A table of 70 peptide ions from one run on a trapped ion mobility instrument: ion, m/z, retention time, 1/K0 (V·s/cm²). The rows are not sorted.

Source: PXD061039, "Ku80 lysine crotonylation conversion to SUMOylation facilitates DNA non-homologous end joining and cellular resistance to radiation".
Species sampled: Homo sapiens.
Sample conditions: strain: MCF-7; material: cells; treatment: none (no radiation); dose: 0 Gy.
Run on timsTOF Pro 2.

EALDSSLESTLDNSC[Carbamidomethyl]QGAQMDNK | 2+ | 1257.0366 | 44.0 min | 1.277
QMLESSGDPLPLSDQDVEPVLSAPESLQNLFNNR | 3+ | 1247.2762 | 84.5 min | 1.135
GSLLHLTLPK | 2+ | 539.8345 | 38.2 min | 0.918
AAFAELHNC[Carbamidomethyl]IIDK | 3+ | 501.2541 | 30.9 min | 0.803
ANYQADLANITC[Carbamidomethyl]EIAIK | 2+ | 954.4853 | 64.0 min | 1.159
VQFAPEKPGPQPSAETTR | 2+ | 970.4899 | 15.2 min | 1.142
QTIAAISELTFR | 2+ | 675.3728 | 54.8 min | 0.983
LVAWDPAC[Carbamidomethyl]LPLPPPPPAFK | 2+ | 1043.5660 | 80.7 min | 1.205
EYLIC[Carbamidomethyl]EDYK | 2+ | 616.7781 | 28.3 min | 0.966
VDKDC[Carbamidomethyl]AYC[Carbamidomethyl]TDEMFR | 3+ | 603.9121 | 23.4 min | 0.834
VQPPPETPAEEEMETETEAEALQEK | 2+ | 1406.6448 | 49.1 min | 1.350
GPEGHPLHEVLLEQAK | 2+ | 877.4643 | 19.0 min | 1.128
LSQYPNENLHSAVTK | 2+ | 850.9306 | 14.1 min | 1.103
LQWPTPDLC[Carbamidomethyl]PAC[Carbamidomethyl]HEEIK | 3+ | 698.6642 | 47.4 min | 0.883
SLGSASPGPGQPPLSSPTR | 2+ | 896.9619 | 24.3 min | 1.085
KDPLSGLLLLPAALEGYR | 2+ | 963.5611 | 82.6 min | 1.172
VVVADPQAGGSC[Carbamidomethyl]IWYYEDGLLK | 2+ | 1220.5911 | 70.6 min | 1.307
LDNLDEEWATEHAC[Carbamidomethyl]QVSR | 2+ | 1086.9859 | 33.5 min | 1.213
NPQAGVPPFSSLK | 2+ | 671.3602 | 34.9 min | 0.985
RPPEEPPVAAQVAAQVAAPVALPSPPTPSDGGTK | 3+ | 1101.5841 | 62.2 min | 1.095
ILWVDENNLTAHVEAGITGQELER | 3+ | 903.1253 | 69.5 min | 1.010
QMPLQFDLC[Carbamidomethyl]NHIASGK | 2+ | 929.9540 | 46.4 min | 1.155
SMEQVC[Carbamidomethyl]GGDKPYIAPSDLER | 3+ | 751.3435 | 32.6 min | 0.891
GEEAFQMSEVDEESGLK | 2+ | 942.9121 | 40.5 min | 1.122
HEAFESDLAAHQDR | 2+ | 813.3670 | 6.3 min | 1.074
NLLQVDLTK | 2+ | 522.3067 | 39.7 min | 0.868
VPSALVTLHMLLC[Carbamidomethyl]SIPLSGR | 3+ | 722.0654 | 86.5 min | 0.892
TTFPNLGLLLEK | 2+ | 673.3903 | 73.5 min | 0.984
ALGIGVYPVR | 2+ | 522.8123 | 38.7 min | 0.891
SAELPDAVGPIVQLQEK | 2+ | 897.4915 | 56.3 min | 1.117
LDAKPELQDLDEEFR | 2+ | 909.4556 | 47.4 min | 1.129
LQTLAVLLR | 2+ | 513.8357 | 52.2 min | 0.859
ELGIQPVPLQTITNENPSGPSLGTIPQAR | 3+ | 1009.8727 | 71.9 min | 1.046
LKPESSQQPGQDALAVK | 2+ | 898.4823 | 12.7 min | 1.096
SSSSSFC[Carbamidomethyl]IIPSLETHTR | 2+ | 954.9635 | 44.9 min | 1.178
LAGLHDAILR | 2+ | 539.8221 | 25.0 min | 0.906
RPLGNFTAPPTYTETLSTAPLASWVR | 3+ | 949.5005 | 72.2 min | 1.013
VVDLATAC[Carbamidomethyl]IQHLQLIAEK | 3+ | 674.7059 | 60.7 min | 0.939
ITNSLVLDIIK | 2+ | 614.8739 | 61.9 min | 0.924
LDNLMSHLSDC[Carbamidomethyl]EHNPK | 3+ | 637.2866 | 23.9 min | 0.912
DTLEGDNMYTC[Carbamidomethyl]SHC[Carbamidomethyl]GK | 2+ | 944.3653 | 12.9 min | 1.129
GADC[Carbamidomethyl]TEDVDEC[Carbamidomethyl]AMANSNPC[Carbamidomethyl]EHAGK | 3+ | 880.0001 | 16.9 min | 0.964
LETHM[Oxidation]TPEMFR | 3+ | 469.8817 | 16.3 min | 0.790
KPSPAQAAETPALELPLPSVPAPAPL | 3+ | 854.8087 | 80.5 min | 0.968
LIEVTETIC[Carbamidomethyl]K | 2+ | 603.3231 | 30.6 min | 0.936
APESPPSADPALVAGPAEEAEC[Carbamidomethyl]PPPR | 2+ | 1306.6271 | 41.0 min | 1.324
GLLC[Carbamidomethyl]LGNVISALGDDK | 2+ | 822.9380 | 78.7 min | 1.089
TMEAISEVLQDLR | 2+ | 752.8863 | 74.6 min | 1.032
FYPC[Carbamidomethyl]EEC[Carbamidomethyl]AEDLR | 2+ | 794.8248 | 28.6 min | 1.045
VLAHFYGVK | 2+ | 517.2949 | 17.0 min | 0.883
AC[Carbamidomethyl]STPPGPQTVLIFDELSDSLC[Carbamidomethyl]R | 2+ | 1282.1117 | 81.4 min | 1.312
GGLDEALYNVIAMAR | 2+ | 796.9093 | 80.9 min | 1.082
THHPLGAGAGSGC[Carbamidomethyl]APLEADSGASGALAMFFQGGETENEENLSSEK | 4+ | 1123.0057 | 64.6 min | 0.979
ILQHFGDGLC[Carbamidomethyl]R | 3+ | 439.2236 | 21.2 min | 0.760
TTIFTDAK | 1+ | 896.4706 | 13.2 min | 1.176
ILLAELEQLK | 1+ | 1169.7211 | 58.7 min | 1.254
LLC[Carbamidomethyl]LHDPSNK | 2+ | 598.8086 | 12.7 min | 0.929
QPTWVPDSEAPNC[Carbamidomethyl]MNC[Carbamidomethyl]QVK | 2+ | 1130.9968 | 36.4 min | 1.222
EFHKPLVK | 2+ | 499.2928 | 2.5 min | 0.864
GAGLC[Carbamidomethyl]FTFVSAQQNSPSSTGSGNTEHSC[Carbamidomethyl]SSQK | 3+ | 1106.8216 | 37.6 min | 1.068
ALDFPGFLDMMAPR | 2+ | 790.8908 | 82.8 min | 1.045
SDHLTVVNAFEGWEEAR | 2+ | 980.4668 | 55.5 min | 1.153
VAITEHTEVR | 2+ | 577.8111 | 7.3 min | 0.927
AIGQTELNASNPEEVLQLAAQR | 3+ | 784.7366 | 64.6 min | 1.024
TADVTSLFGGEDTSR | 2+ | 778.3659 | 42.3 min | 1.021
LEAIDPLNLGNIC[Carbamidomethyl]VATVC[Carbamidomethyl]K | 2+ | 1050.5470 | 75.3 min | 1.220
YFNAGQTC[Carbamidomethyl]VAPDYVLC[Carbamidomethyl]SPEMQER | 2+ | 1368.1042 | 56.3 min | 1.348
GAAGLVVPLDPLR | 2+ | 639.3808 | 61.4 min | 0.927
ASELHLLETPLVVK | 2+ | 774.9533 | 51.9 min | 1.105
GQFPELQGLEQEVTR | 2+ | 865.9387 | 59.1 min | 1.079